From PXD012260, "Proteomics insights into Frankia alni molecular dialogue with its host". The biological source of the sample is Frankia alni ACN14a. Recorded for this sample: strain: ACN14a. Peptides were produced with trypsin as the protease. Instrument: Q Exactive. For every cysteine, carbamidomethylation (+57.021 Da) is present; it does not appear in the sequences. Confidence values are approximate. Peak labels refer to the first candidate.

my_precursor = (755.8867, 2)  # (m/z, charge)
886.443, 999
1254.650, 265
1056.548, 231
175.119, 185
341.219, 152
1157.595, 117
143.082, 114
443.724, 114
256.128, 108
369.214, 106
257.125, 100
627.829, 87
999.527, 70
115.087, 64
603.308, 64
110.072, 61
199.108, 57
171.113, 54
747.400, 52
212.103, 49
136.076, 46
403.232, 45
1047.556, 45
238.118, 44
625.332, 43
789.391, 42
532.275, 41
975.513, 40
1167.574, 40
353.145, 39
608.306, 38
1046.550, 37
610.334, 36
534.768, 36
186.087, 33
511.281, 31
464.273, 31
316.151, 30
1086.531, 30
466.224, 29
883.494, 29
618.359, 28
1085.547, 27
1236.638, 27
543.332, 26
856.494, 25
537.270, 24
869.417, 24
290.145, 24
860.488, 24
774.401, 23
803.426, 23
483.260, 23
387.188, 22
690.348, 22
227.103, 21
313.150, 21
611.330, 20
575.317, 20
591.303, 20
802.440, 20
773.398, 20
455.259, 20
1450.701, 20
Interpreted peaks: 175.12 y1 +R; 290.15 y2 +D; 403.23 y3 +L; 532.28 y4 +E; 603.31 y5 +A; 789.39 y6 +W; 886.44 y7 +P; 443.72 y7++; 999.53 y8 +L; 1056.55 y9 +G; 1157.60 y10 +T; 1254.65 y11 +P; 627.83 y11++; 143.08 b2 +AA; 257.13 b3 +N; 625.33 b7; 869.42 y7-NH3; 1236.64 y11-H2O; 608.31 b7-NH3; 115.09 a2; 171.11 internal GL; 186.09 internal AN; 199.11 internal PT; 212.10 internal NP; 238.12 internal PTG-H2O; 256.13 internal PTG; 313.15 internal NPT; 369.21 internal PTGL
Top hit: AANPTGLPWAELDR
Posterior probability: 99%
Monoisotopic mass: 1509.7576 Da
Intensity explained: 73%
Bonds covered: 12 of 13
Protein's organism: Frankia alni
Order taken from the database: none